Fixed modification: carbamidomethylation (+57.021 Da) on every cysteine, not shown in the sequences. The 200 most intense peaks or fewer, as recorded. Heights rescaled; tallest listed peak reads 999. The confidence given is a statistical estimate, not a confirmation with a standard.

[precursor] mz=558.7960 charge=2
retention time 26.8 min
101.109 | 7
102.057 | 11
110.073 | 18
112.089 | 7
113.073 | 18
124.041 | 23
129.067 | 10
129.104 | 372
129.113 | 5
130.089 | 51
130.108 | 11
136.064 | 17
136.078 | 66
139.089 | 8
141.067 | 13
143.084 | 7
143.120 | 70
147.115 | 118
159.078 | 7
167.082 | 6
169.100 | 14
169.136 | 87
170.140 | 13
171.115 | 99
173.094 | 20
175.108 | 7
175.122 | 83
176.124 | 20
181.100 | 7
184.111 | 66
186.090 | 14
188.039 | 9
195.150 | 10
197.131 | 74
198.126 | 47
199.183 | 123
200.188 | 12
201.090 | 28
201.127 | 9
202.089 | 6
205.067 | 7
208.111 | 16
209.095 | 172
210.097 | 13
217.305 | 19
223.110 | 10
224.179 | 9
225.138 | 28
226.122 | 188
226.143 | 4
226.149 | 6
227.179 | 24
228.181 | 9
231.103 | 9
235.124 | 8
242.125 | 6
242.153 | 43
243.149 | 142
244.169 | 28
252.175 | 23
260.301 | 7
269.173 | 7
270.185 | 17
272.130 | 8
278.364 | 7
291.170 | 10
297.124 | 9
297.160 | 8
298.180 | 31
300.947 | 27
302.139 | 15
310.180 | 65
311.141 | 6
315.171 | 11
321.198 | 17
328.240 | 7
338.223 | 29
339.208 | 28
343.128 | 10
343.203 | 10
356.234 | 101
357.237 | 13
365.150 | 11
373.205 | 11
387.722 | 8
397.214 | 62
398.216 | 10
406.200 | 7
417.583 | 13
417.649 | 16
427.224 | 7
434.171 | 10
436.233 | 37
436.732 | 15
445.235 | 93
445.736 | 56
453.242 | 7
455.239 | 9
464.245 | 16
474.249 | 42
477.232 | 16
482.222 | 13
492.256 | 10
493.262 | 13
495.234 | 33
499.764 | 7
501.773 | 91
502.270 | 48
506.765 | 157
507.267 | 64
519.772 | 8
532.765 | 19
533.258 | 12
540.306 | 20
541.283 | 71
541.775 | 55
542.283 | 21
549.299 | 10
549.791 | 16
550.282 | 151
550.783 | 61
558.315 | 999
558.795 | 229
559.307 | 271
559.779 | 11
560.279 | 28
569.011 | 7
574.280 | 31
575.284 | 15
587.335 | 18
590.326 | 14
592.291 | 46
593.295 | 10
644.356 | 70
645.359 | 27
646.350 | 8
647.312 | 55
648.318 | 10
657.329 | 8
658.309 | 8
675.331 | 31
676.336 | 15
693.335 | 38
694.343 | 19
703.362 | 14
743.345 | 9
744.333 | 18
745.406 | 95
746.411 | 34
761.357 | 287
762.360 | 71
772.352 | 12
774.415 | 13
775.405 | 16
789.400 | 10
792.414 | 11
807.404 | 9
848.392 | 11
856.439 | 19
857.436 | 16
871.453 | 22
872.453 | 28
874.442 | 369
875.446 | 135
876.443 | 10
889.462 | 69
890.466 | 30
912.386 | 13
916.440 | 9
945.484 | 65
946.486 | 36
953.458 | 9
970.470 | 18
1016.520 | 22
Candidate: NKINSYSYK (confident)
PTMs: none
Formula: C50H77N13O16
Intensity explained: 40%
Backbone bonds with an ion: 7 of 8
Observed mass: 1115.577 Da
Interpreted peaks:
m/z 147.115: y1 +K
m/z 310.180: y2 +Y
m/z 397.214: y3 +S
m/z 647.312: y5 +SY
m/z 761.357: y6 +N
m/z 874.442: y7 +I
m/z 501.773: y8^2 +K
m/z 243.149: b2 +NK
m/z 356.234: b3 +I
m/z 807.404: b7
m/z 970.470: b8 +Y
m/z 129.104: y1-18
m/z 130.089: y1-17
m/z 272.130: y4-17^2
m/z 743.345: y6-18
m/z 744.333: y6-17
m/z 856.439: y7-18
m/z 493.262: y8-17^2
m/z 225.138: b2-18
m/z 226.122: b2-17
m/z 338.223: b3-18
m/z 339.208: b3-17
m/z 789.400: b7-18
m/z 953.458: b8-17
m/z 477.232: b8-17^2
m/z 328.240: a3
m/z 549.791: prec-18^2
m/z 550.282: prec-17^2
m/z 558.795: prec^2
m/z 297.160: int INS-18
m/z 315.171: int INS
m/z 365.150: int NSY
m/z 101.109: imm(K)
m/z 136.078: imm(Y)
m/z 130.108: y1-18 M+1
m/z 226.143: b2-18 M+1
m/z 357.237: b3 M+1
m/z 398.216: y3 M+1
m/z 502.270: y8^2 M+1
m/z 550.783: prec-17^2 M+1
m/z 648.318: y5 M+1
m/z 762.360: y6 M+1
m/z 857.436: y7-18 M+1
m/z 875.446: y7 M+1
m/z 876.443: y7 M+2

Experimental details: Experimental condition: material: bacterial cells; medium: meat simulation medium; time: exponential growth phase. Protein cleavage by trypsin. Instrument: Q Exactive HF-X (fragmentation by HCD).